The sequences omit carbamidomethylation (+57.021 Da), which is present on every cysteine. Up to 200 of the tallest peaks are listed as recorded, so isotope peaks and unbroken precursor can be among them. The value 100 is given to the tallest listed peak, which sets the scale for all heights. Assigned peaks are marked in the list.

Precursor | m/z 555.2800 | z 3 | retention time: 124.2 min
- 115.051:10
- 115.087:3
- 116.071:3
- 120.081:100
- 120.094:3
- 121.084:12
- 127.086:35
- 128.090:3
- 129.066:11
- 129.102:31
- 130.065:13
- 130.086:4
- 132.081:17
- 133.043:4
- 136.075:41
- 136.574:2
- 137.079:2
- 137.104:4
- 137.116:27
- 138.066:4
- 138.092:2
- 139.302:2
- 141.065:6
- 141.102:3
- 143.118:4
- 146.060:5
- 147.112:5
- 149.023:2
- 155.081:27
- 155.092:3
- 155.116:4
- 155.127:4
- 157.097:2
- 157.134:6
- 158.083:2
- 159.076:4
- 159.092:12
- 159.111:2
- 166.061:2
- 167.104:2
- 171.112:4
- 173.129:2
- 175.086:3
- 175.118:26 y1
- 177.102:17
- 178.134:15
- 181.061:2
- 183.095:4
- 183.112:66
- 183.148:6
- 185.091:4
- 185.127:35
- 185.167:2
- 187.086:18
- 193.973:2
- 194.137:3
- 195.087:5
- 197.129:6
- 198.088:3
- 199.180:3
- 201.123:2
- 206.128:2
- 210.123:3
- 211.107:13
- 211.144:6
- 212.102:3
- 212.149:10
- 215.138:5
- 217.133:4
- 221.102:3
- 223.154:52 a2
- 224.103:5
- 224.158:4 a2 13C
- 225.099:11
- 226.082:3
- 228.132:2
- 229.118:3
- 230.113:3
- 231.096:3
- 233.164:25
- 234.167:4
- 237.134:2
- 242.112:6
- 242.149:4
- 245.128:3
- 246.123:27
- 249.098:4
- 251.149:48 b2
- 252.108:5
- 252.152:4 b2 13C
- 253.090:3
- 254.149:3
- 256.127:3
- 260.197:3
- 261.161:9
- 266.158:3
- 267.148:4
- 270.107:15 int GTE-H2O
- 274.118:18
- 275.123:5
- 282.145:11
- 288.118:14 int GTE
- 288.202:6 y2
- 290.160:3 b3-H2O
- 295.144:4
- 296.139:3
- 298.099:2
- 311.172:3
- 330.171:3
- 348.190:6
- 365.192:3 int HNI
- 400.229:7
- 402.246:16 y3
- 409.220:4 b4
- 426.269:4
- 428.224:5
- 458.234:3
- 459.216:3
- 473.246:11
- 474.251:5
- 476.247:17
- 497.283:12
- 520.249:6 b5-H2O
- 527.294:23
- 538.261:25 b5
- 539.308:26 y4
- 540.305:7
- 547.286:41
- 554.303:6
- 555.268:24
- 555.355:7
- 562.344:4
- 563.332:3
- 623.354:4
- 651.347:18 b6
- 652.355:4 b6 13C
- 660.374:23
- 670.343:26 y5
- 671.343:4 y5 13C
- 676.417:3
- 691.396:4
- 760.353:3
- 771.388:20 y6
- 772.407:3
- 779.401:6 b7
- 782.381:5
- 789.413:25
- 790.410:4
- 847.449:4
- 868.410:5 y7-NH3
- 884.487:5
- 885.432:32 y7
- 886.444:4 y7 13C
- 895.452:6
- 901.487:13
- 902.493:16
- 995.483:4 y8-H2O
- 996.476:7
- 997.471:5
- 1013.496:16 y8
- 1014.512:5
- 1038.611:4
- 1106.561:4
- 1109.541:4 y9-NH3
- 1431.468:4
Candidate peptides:
  HLGTEIQNTMHNIR	near certain, 99%
Modified residues: none
Calculated mass: 1662.8260 Da
Error: -4.7 ppm
Protein match: TBC1 domain family member 2A (TBC1D2, Q9BYX2)
Residues: 210-223
Neutral mass: 1662.818 Da

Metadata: The sample analysed here came from Homo sapiens. Sample details: material: ectopic endometriotic stromal cells; method: SILAC spike-in standard, Q Exactive LC-MS/MS. The proteins had been digested by trypsin. Tandem mass spectra were obtained by HCD.